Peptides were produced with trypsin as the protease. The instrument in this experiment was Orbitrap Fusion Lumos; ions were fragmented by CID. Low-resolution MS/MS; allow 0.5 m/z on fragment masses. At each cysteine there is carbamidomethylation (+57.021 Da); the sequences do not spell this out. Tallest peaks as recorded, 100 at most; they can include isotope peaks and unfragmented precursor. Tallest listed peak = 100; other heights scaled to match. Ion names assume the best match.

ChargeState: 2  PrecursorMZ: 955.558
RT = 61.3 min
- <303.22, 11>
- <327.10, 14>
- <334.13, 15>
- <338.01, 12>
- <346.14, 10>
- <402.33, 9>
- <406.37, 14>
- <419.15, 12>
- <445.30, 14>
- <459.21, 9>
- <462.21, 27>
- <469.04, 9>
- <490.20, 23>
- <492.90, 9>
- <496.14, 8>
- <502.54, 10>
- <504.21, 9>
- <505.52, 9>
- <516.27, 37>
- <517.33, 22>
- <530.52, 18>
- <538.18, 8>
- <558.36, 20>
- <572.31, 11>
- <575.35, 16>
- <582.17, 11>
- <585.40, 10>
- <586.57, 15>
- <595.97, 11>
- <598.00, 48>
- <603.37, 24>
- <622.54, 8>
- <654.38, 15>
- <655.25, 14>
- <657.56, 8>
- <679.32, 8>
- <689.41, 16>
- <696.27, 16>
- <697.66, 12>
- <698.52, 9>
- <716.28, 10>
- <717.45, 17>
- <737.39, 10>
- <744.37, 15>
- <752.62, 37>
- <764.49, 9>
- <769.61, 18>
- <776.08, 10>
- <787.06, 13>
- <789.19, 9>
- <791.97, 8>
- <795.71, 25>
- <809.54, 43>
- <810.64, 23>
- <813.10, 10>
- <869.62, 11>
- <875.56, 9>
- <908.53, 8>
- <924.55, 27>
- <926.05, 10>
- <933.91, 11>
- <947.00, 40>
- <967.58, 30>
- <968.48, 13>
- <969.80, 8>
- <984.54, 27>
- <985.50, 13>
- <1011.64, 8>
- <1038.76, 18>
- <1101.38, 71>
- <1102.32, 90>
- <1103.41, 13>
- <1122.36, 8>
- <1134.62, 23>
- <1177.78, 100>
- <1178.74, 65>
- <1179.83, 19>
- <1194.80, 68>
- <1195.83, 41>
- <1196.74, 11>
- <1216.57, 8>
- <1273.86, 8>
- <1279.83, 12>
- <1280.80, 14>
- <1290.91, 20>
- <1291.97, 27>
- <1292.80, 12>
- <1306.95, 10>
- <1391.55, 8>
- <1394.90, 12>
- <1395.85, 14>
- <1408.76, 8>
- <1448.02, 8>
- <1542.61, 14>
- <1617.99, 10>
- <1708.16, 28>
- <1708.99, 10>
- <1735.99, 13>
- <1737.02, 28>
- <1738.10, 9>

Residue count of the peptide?
17 residues long.

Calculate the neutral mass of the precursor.
1909.101 Da. Working: subtract the proton mass 1.00728 from the m/z, then multiply by 2.

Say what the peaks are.
334.13 [b(3)] | 419.15 [y(3) or a(4)] | 492.90 [y(8)^2+] | 504.21 [b(5)] | 516.27 [y(4)] | 575.35 [a(6)] | 585.40 [b(6)-18] | 598.00 [y(10)^2+] | 603.37 [b(6)] | 654.38 [y(5)-18 or y(11)^2+] | 716.28 [b(7)] | 789.19 [y(14)^2+] | 908.53 [b(9)-18] | 947.00 [precursor-18^2+] | 984.54 [y(8)] | 985.50 [y(8) isotope] | 1194.80 [y(10)] | 1195.83 [y(10) isotope] | 1394.90 [b(13)] | 1735.99 [b(16)]

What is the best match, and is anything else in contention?
IYGLGVIPIPTNRPMIR
Certainty: 99%
Next best: none close

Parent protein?
Protein translocase subunit SecA (secA, U1GM93), residues 384 to 400.

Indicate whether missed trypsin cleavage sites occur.
Zero missed sites.

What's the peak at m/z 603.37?
Ion b(6) is the peak at m/z 603.37: the first 6 residues (IYGLGV), charge 1+.